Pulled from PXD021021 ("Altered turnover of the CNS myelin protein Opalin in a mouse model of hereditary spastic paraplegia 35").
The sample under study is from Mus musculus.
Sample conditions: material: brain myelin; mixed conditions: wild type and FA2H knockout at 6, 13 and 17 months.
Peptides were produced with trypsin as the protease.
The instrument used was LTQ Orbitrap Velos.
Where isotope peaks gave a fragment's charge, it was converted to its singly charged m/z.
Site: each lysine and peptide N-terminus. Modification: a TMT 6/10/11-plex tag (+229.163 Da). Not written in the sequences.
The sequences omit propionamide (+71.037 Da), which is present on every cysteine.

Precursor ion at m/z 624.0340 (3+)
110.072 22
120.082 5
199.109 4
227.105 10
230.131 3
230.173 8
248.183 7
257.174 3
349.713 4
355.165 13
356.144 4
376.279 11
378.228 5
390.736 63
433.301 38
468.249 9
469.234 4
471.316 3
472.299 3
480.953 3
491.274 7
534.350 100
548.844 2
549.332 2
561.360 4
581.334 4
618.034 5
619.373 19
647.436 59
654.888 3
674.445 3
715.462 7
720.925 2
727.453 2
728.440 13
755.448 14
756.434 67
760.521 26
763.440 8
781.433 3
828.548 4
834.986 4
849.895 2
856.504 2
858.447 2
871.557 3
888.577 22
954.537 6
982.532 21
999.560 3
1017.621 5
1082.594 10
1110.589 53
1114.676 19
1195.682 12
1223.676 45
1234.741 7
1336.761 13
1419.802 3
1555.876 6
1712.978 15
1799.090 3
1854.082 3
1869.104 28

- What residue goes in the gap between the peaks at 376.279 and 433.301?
  Taking the difference yields 57.022, in agreement with glycine (G), residue mass 57.021.

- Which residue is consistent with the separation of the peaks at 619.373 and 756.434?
  For a gap of 137.061, the match is histidine (H), with residue mass 137.059.

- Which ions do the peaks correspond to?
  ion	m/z
y1	376.28
y2	433.30
y3	534.35
y4	647.44
y5	760.52
y6	888.58
y7	1017.62
y8	1114.68
b2	472.30
b3	619.37
b4	756.43
b6	982.53
b7	1110.59
b8	1223.68
b9	1336.76
y6-NH3	871.56
y8-H2O++	548.84
y8-NH3++	549.33
b10-H2O	1419.80
a4	728.44
a6	954.54
a7	1082.59
a8	1195.68
p-H2O+++	618.03
int PE-CO	199.11
int PE	227.11
int PEQ	355.17
int PEQL	468.25
int PEQLI	581.33
imm. H	110.07
imm. F	120.08
whole tag	230.17

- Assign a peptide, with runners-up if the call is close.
  Q[Deamidated]LFHPEQLITGK (confidence 0.95)

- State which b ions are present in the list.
  b2, b3, b4, b6, b7, b8 and b9.